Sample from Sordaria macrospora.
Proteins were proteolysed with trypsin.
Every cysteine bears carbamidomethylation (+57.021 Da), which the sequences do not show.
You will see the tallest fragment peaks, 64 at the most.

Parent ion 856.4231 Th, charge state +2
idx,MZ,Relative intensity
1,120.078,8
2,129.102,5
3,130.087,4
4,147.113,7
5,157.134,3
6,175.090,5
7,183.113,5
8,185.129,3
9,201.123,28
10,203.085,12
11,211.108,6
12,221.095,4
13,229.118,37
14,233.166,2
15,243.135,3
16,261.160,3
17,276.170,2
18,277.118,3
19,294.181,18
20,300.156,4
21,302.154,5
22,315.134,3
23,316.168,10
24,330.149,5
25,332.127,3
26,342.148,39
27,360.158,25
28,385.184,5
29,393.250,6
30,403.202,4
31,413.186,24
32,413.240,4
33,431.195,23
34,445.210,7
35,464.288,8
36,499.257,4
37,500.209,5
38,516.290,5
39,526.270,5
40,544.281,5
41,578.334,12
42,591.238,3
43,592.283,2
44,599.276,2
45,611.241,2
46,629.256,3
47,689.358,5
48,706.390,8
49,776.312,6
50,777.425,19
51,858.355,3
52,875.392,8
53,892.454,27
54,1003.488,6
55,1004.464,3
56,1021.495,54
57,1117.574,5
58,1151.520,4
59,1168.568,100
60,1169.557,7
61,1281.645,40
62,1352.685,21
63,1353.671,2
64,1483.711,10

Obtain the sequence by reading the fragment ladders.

The precursor appears at m/z 856.4231 with charge 2+; its neutral mass is 1710.832 Da.

Series: y; read from: C-terminus; start: water plus a proton (19.018):
y1 147.113: +128.095 = K
y2 294.181: +147.068 = F
y3 393.250: +99.069 = V
y4 464.288: +71.038 = A
y5 578.334: +114.046 = N
y6 706.390: +128.056 = Q
y7 777.425: +71.035 = A
y8 892.454: +115.029 = D
y9 1021.495: +129.041 = E
y10 1168.568: +147.073 = F
y11 1281.645: +113.077 = L/I
y12 1352.685: +71.040 = A
y13 1483.711: +131.026 = M
From the last y ion up to MH+: 228.13 = perhaps D + L/I, or E + V (order unknown)

b series (read from the N-terminus; start 1.007, a proton):
b2 229.118: +228.111 = perhaps D + L/I, or E + V, or M + P (order unknown)
b3 360.158: +131.040 = M
b4 431.195: +71.037 = A
b5 544.281: +113.086 = L/I

That gives (228.111 Da)MALFEDAQNAVFK; these steps do not settle the rest. L stands for leucine or isoleucine, which have the same mass.

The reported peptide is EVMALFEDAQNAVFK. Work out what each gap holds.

EV weighs 228.111, for the gap of 228.111.
The peptide's calculated mass is 1710.829 Da.

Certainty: 0.99
Interpreted peaks:
immonium F 120.078
y1-H2O 129.102
y1-NH3 130.087
y1 147.113
internal AL-CO 157.134
internal MA-CO 175.090
internal AL 185.129
a2 201.123
internal MA 203.085
b2-H2O 211.108
b2 229.118
internal LF-CO 233.166
internal LF 261.160
y2-H2O 276.170
internal FE 277.118
y2 294.181
internal VMA 302.154
internal MAL 316.168
b3-H2O 342.148
b3 360.158
internal AQNA 385.184
y3 393.250
a4 403.202
b4-H2O 413.186
b4 431.195
y4 464.288
b5-H2O 526.270
b5 544.281
y5 578.334
y6-NH3 689.358
y6 706.390
y7 777.425
y8 892.454
y9-H2O 1003.488
y9-NH3 1004.464
y9 1021.495
y10 1168.568
y11 1281.645
y12 1352.685
y13 1483.711